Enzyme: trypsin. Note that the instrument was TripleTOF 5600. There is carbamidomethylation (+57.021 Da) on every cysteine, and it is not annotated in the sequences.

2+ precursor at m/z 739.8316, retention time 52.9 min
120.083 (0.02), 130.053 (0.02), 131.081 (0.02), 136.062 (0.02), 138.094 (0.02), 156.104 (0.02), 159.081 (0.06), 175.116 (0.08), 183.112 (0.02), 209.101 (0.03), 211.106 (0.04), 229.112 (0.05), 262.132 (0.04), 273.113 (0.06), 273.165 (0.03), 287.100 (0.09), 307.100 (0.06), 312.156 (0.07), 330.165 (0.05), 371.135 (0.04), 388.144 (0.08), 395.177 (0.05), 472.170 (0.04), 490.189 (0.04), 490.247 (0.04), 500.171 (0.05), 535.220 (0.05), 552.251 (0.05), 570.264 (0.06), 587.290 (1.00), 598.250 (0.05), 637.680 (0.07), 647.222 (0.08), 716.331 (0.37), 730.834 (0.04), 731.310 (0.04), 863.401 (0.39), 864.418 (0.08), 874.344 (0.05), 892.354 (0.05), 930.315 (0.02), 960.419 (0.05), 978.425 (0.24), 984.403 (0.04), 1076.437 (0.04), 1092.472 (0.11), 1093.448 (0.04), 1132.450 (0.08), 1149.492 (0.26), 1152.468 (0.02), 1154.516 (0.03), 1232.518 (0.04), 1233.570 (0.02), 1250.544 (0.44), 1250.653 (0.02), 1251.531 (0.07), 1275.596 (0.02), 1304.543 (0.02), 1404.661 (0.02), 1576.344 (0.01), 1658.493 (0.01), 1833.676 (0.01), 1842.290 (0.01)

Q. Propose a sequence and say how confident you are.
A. EVTGNDFEPWER
Posterior probability: 0.99
Runners-up: nothing close

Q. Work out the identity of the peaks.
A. 587.290 -> y4+ | 1250.544 -> y10+ | 863.401 -> y6+ | 716.331 -> y5+ | 1149.492 -> y9+ | 978.425 -> y7+ | 1092.472 -> y8+ | 287.100 -> internal GND | 175.116 -> y1+ | 388.144 -> internal TGND | 1132.450 -> y9-NH3+ | 312.156 -> b3-H2O+ | 570.264 -> y4-NH3+ | 874.344 -> b8-H2O+ | 960.419 -> y7-H2O+ | 892.354 -> b8+ | 330.165 -> b3+ | 598.250 -> b6-H2O+ | 211.106 -> b2-H2O+ | 490.247 -> y3+ | 730.834 -> precursor-H2O++ | 731.310 -> precursor-NH3++ | 1232.518 -> y10-H2O+ | 120.083 -> immonium F | 1304.543 -> b11+

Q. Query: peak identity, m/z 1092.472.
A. That's y8+ at m/z 1092.472, in other words the last 8 residues (NDFEPWER), charge 1+.

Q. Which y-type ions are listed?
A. y1, y3, y4, y5, y6, y7, y8, y9 and y10.

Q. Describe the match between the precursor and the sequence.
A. The theoretical m/z is 739.8310, which gives an error of +0.9 ppm.